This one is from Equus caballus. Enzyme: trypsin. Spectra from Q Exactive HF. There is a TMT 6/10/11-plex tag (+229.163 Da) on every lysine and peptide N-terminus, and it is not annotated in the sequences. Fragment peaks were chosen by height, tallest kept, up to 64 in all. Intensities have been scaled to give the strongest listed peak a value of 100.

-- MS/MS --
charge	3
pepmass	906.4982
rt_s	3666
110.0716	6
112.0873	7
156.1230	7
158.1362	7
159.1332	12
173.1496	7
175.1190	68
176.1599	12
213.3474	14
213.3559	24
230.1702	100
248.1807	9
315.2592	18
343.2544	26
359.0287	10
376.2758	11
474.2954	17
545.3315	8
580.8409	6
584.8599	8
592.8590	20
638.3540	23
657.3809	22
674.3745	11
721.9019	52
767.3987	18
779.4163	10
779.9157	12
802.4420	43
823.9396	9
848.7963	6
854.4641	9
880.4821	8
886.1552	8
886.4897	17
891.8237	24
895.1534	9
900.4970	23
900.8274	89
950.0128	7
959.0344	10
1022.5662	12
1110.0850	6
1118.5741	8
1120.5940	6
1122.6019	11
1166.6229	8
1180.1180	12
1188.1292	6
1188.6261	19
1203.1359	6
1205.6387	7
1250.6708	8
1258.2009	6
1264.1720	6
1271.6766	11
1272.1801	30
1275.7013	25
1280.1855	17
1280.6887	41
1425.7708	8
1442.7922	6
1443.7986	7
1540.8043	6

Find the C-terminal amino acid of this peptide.
R (arginine).

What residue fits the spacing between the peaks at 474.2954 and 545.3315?
Observed 71.0361, residue mass 71.0371, matched to alanine (A).

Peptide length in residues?
Residues: 19.

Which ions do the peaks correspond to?
tag ion (230.1702), prec-NH3(3+) (900.8274), y1 (175.1190), y12(2+) (721.9019), y7 (802.4420), b1 (343.2544), b7 (1275.7013), b7(2+) (638.3540), prec-H2O(3+) (900.4970), y11(2+) (657.3809), y10(2+) (592.8590), b9(2+) (767.3987), a1 (315.2592), b2 (474.2954), y13(2+)+i (779.9157), y15(2+) (1022.5662), y17(2+) (1122.6019), b4 (674.3745), y13(2+) (779.4163), b10(2+) (823.9396), b11(2+) (880.4821), b3 (545.3315), y12-NH3 (1425.7708), y12+i (1443.7986), b12-NH3(2+) (950.0128), immonium R-NH3 (112.0873), b6(2+) (580.8409), y13-NH3 (1540.8043), y12 (1442.7922), y18(2+) (1188.1292)

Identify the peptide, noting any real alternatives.
IMAEKEDEELLRPVTTTQR (99%)

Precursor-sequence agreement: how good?
The m/z calculates to 906.5018, so the error is -3.9 ppm.

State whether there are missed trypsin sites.
1 missed: after K5.

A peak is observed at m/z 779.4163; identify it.
m/z 779.4163 = y13(2+); the last 13 residues (DEELLRPVTTTQR), charge 2+.

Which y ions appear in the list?
y1, y7, y10, y11, y12, y13, y15, y17 and y18.